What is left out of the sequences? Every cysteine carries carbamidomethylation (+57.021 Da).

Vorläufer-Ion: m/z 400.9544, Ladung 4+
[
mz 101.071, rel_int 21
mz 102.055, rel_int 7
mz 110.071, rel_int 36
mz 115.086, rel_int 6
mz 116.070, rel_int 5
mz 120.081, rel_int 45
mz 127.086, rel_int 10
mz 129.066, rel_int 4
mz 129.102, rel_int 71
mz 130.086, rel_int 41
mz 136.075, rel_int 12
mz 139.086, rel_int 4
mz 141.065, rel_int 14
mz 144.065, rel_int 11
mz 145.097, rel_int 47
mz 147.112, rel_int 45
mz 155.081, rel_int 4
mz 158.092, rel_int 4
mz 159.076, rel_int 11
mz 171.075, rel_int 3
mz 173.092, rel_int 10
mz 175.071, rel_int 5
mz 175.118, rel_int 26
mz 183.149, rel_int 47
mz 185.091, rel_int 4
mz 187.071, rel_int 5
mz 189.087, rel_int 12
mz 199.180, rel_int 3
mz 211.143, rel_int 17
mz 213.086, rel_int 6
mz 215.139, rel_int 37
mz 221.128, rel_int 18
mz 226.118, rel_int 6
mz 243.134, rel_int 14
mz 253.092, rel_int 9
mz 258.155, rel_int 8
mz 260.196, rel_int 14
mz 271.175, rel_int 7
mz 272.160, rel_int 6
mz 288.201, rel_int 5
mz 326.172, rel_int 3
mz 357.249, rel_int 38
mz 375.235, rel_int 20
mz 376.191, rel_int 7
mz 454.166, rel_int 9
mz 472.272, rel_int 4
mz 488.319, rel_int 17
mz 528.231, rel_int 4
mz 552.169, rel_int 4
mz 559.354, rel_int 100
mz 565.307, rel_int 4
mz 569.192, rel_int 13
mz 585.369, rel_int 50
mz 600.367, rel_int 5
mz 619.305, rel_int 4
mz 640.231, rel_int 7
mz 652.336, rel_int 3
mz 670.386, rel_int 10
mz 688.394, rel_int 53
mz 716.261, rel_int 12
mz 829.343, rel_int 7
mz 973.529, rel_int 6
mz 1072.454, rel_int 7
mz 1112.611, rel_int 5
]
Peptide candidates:
1) TADSNHDFLKDPIK (almost certain, 99%)
PTMs: none | Elemental formula: C70H109N19O24 | Theoretical neutral mass: 1599.7893 Da | Precursor error: -0.5 ppm | Matched intensity: 36% | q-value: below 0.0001 | Source protein: Cytosol non-specific dipeptidase (HMPREF9195_00954, A0AA87TF44) | Residues whose order the peaks leave open: T1-A2, D3-N5, H6-L9
Peak annotations:
[
mz 101.071, rel_int 21, label ?
mz 102.055, rel_int 7, label ?
mz 110.071, rel_int 36, label imm. H
mz 115.086, rel_int 6, label ?
mz 116.070, rel_int 5, label ?
mz 120.081, rel_int 45, label imm. F
mz 127.086, rel_int 10, label ?
mz 129.066, rel_int 4, label ?
mz 129.102, rel_int 71, label y1-H2O
mz 130.086, rel_int 41, label y1-NH3
mz 136.075, rel_int 12, label ?
mz 139.086, rel_int 4, label ?
mz 141.065, rel_int 14, label ?
mz 144.065, rel_int 11, label ?
mz 145.097, rel_int 47, label a2
mz 147.112, rel_int 45, label y1
mz 155.081, rel_int 4, label b2-H2O
mz 158.092, rel_int 4, label ?
mz 159.076, rel_int 11, label ?
mz 171.075, rel_int 3, label ?
mz 173.092, rel_int 10, label b2
mz 175.071, rel_int 5, label ?
mz 175.118, rel_int 26, label ?
mz 183.149, rel_int 47, label ?
mz 185.091, rel_int 4, label ?
mz 187.071, rel_int 5, label ?
mz 189.087, rel_int 12, label ?
mz 199.180, rel_int 3, label ?
mz 211.143, rel_int 17, label ?
mz 213.086, rel_int 6, label ?
mz 215.139, rel_int 37, label ?
mz 221.128, rel_int 18, label ?
mz 226.118, rel_int 6, label ?
mz 243.134, rel_int 14, label ?
mz 253.092, rel_int 9, label ?
mz 258.155, rel_int 8, label ?
mz 260.196, rel_int 14, label y2
mz 271.175, rel_int 7, label ?
mz 272.160, rel_int 6, label ?
mz 288.201, rel_int 5, label ?
mz 326.172, rel_int 3, label internal DPI
mz 357.249, rel_int 38, label y3
mz 375.235, rel_int 20, label ?
mz 376.191, rel_int 7, label ?
mz 454.166, rel_int 9, label internal DSNH
mz 472.272, rel_int 4, label y4
mz 488.319, rel_int 17, label ?
mz 528.231, rel_int 4, label ?
mz 552.169, rel_int 4, label ?
mz 559.354, rel_int 100, label ?
mz 565.307, rel_int 4, label ?
mz 569.192, rel_int 13, label ?
mz 585.369, rel_int 50, label ?
mz 600.367, rel_int 5, label y5
mz 619.305, rel_int 4, label ?
mz 640.231, rel_int 7, label ?
mz 652.336, rel_int 3, label ?
mz 670.386, rel_int 10, label ?
mz 688.394, rel_int 53, label ?
mz 716.261, rel_int 12, label ?
mz 829.343, rel_int 7, label ?
mz 973.529, rel_int 6, label ?
mz 1072.454, rel_int 7, label ?
mz 1112.611, rel_int 5, label y9
]

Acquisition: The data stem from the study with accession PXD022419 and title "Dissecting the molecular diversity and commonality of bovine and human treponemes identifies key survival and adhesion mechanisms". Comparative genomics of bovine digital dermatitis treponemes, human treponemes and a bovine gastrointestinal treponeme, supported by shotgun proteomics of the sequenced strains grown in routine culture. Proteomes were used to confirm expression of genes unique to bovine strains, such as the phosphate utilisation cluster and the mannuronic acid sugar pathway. Experimental condition: material: cell pellet. The peptides come from proteins digested with trypsin. Instrument of acquisition: Q Exactive.